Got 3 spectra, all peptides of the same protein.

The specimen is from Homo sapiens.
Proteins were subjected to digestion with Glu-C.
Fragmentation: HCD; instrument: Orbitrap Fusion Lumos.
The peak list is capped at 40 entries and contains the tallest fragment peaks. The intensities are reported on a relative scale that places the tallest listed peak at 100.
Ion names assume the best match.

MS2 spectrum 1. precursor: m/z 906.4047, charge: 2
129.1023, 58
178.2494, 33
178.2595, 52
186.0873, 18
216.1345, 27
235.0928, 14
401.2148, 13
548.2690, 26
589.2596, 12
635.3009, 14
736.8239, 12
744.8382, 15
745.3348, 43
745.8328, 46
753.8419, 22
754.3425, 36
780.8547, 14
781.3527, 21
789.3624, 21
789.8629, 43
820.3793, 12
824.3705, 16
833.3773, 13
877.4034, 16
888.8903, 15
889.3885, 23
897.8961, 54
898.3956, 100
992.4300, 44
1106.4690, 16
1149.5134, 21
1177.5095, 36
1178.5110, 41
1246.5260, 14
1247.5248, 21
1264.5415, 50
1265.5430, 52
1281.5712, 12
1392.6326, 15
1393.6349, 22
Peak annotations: 235.0928 = y(2) +SE, 548.2690 = y(5) +KNA, 635.3009 = y(6) +S, 820.3793 = y(8) +NA, 877.4034 = b(8), 992.4300 = b(9) +D, 1106.4690 = b(10) +N, 1177.5095 = b(11) +A, 589.2596 = b(11)^2, 1264.5415 = b(12) +S, 1392.6326 = b(13) +K, 753.8419 = b(14)^2 +N, 789.3624 = b(15)^2 +A, 754.3425 = y(14)-H2O^2, 833.3773 = y(16)-H2O^2, 1246.5260 = b(12)-H2O, 1247.5248 = b(12)-NH3, 744.8382 = b(14)-H2O^2, 745.3348 = b(14)-NH3^2, 780.8547 = b(15)-NH3^2, 824.3705 = b(16)-NH3^2, 1149.5134 = a(11), 897.8961 = parent-NH3^2, 186.0873 = int. NA, 216.1345 = int. SK, 401.2148 = int. NASK, 745.8328 = b(14)-NH3^2 13C, 781.3527 = b(15)-NH3^2 13C, 898.3956 = parent-NH3^2 13C, 1178.5110 = b(11) 13C, 1265.5430 = b(12) 13C, 1393.6349 = b(13) 13C
Best match: QSARMTAMDNASKNASE (99%)

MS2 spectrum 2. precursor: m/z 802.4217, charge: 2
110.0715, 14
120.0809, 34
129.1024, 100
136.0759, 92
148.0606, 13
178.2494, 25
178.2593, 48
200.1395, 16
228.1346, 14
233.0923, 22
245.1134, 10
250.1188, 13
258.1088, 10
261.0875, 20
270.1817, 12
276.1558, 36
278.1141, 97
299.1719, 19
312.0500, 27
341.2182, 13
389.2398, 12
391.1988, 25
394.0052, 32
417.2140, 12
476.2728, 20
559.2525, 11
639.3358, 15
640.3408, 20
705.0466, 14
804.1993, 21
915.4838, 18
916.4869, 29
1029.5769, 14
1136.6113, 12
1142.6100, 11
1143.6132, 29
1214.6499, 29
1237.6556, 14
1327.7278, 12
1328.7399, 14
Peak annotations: 148.0606 = y(1) +E, 276.1558 = y(2) +K, 389.2398 = y(3) +L, 476.2728 = y(4) +S, 639.3358 = y(5) +Y, 915.4838 = y(7) +IY, 1142.6100 = y(9) +NI, 278.1141 = b(2) +YN, 391.1988 = b(3) +L, 261.0875 = b(2)-NH3, 559.2525 = b(5)-NH3, 250.1188 = a(2), 299.1719 = int. NLA, 341.2182 = int. NII, 136.0759 = Imm-Y
Best match: YNLANIIYYSLKE (99%)

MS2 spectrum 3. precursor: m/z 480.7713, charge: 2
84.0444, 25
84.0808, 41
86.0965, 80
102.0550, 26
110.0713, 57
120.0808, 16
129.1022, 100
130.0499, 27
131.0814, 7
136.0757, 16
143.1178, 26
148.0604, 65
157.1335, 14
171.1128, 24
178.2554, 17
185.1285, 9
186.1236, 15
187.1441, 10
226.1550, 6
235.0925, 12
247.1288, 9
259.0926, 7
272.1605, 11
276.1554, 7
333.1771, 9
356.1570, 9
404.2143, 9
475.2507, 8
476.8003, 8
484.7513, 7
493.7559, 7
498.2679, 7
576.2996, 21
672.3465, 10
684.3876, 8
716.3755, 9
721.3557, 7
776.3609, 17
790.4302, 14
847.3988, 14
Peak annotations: 148.0604 = y(1) +E, 276.1554 = y(2) +K, 333.1771 = y(3) +G, 404.2143 = y(4) +A, 475.2507 = y(5) +A, 576.2996 = y(6) +T, 790.4302 = y(8) +TL, 171.1128 = b(2) +VA, 272.1605 = b(3) +T, 130.0499 = y(1)-H2O, 143.1178 = a(2), 84.0444 = Imm-E-H2O, 84.0808 = Imm-K-NH3, 86.0965 = Imm-L/I, 102.0550 = Imm-E
Best match: VATLTAAGKE (99%)

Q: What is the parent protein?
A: ATP synthase F(1) complex subunit gamma, mitochondrial (ATP5F1C, P36542).

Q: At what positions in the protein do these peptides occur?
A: VATLTAAGKE (118-127), YNLANIIYYSLKE (232-244), QSARMTAMDNASKNASE (250-266).

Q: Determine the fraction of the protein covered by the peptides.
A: Coverage = 40/298 residues = 13%.